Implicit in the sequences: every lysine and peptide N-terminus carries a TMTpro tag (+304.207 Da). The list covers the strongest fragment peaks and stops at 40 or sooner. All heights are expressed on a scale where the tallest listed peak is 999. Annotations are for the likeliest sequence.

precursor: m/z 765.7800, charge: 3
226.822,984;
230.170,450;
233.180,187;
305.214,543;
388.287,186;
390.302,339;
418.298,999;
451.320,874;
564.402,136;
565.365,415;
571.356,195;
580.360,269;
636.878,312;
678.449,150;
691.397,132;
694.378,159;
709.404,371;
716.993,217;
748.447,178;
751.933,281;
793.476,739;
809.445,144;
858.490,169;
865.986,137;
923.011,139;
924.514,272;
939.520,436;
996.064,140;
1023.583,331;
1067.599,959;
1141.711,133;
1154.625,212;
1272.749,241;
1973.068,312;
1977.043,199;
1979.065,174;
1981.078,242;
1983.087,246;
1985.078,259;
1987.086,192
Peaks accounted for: [(305.214, "tag ion"), (390.302, "a1"), (418.298, "b1"), (451.320, "y1"), (565.365, "b2"), (571.356, "y4^2+"), (580.360, "y2"), (636.878, "y5^2+"), (678.449, "b3"), (691.397, "y3-18"), (709.404, "y3"), (751.933, "y7^2+"), (793.476, "b4"), (809.445, "y8^2+"), (858.490, "b9^2+"), (865.986, "y9^2+"), (923.011, "b10^2+"), (924.514, "b5"), (939.520, "y10^2+"), (1023.583, "b6"), (1141.711, "y4"), (1154.625, "b7"), (1272.749, "y5")]
Candidate: IFLDMVMKEEK
Confidence: near certain, 99%
Modifications: only the fixed ones
Elemental formula: C86[13C]21H178N16[15N]6O27S2
Cleavages seen: 10 of 10
From protein: Serine aminopeptidase S33 domain-containing protein (Bd3128, Q6MIM6)
Taxon: Bdellovibrio bacteriovorus

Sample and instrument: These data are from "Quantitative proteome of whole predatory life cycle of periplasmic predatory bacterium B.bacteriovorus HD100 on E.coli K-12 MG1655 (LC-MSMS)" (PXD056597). This one is from Bdellovibrio bacteriovorus HD100. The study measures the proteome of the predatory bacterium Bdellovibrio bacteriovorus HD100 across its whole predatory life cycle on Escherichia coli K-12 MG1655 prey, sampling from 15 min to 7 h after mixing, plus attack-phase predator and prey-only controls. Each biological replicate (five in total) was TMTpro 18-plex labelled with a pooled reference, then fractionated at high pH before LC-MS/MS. Recorded for this sample: strain: HD100 and K-12 MG1655; material: cell pellet; genotype: wild type; medium: Ca/HEPES buffer. The peptides result from digestion with trypsin. MS instrument: Orbitrap Fusion Lumos.